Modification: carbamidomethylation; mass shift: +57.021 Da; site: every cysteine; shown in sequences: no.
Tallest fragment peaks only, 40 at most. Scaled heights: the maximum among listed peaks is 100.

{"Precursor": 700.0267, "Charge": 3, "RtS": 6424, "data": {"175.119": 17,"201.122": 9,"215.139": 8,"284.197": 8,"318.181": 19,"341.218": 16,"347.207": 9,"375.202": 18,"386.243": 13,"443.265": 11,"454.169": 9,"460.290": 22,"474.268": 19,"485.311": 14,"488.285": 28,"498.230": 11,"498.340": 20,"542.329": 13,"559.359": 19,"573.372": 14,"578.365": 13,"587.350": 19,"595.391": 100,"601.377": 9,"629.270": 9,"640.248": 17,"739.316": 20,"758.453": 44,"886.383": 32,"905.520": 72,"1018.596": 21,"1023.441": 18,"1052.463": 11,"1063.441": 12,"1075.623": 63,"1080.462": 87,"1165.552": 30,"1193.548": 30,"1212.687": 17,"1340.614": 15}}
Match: DNSHWVFHGLFYPPLLR - very strong
Modifications: none
Calculated monoisotopic mass: 2097.0585 Da
Error: -0.1 ppm
Matched intensity: 71%
Bonds covered: 11 of 16
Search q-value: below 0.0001
Measured neutral mass: 2097.058 Da
Residues the ladder does not order: D1-H4, P14-L16
Peak labels:
175.12	y(1)
318.18	int. GLF
454.17	b(4)
498.34	y(4)
578.37	y(5)-NH3
595.39	y(5)
640.25	b(5)
739.32	b(6)
758.45	y(6)
886.38	b(7)
905.52	y(7)
1018.60	y(8)
1023.44	b(8)
1052.46	a(9)
1063.44	b(9)-NH3
1075.62	y(9)
1080.46	b(9)
1165.55	a(10)
1193.55	b(10)
1212.69	y(10)
1340.61	b(11)

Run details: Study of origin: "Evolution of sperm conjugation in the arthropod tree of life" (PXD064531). The sample: organism: Cuerna striata; material: spermatostyles (pooled from several males); extract: SDS-PAGE gel slice, in-gel tryptic digest; fraction: gel slice 3. Peptides were produced with trypsin as the protease. Instrument = Orbitrap Fusion Lumos.